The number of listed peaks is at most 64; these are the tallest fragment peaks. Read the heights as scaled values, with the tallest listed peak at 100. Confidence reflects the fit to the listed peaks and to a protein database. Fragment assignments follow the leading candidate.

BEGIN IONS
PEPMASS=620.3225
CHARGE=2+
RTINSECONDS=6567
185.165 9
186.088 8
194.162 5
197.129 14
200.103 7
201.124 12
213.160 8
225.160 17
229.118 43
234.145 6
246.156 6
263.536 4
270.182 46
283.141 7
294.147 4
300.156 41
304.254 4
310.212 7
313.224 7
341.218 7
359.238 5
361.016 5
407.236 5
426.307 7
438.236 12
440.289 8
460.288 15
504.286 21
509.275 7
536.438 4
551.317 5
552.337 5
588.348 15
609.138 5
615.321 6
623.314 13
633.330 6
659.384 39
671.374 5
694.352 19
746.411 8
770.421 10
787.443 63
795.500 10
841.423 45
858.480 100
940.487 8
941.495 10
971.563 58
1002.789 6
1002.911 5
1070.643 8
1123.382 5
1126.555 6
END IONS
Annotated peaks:
234.145	y2 +SK
438.236	y4 +GF
509.275	y5 +A
623.314	y6 +N
694.352	y7 +A
841.423	y8 +F
940.487	y9 +V
1126.555	y11 +DA
229.118	b2 +LD
300.156	b3 +A
201.124	a2
Peptide candidates:
  LDAVFANAGFSK | 99%
Chemical formula: C57H86N14O17 | Calculated mass: 1238.6295 Da | Precursor mass error: +0.7 ppm | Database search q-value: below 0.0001 | Protein match: Oxidoreductase, short-chain dehydrogenase/reductase family (CT1308, Q8KCV2) | Protein positions: 83-94 | Order taken from the database: G9-F10, S11-K12
Further peaks fit a co-eluting peptide: GLVLAQAQTLAR/2 at m/z 620.87, with y2 246.156, b3 270.182, y3 359.238, y4 460.288, y5 588.348, y6 659.384, y7 787.443, y8 858.480, y9 971.563

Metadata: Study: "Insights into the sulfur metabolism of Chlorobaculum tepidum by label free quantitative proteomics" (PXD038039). The sample is from Chlorobaculum tepidum TLS. Recorded for this sample: material: whole cell lysate; time: 40 hours post incubation. Digestion protease: trypsin. Fragmentation method: HCD.